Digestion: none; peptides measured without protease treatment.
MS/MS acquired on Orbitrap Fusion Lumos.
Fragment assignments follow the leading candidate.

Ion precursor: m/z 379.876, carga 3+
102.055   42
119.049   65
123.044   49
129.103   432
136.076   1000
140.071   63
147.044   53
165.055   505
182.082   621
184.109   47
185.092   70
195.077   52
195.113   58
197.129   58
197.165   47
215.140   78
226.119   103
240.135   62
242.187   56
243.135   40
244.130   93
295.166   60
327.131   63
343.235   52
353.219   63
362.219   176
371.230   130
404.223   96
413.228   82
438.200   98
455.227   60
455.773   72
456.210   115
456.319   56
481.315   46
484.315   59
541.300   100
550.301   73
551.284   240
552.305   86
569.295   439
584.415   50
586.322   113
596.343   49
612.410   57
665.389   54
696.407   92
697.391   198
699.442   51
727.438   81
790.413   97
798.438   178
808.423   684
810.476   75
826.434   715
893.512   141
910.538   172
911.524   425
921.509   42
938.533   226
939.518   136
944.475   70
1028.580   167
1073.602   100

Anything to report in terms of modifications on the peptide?
Negative.

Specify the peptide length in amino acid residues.
Residues: 9.

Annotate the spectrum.
182.08 (y1 +Y), 295.17 (y2 +L), 552.31 (y4 +KE), 665.39 (y5 +L), 586.32 (b5), 327.13 (b3-H2O), 455.23 (b4-H2O), 456.21 (b4-NH3), 569.30 (b5-NH3), 696.41 (b6-H2O), 697.39 (b6-NH3), 826.43 (b7-NH3), 413.23 (b7-H2O++), 938.53 (b8-H2O), 939.52 (b8-NH3), 215.14 (internal EL-CO), 242.19 (internal KL), 243.14 (internal EL), 244.13 (internal DK), 353.22 (internal LKE-H2O), 371.23 (internal LKE), 484.32 (internal LKEL), 102.06 (immonium E), 136.08 (immonium Y)

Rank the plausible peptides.
QTDKLKELY
Match probability: 99%
Not ruled out: none close

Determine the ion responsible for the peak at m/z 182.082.
The ion y1 gives the peak at m/z 182.082; it corresponds to the last residue (Y), charge 1+.

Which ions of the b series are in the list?
b5.

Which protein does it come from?
Signal recognition particle subunit SRP72 (SRP72, O76094), residues 107 to 115.

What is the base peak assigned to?
The ion at m/z 136.076 is immonium Y, corresponding to the immonium ion of tyrosine.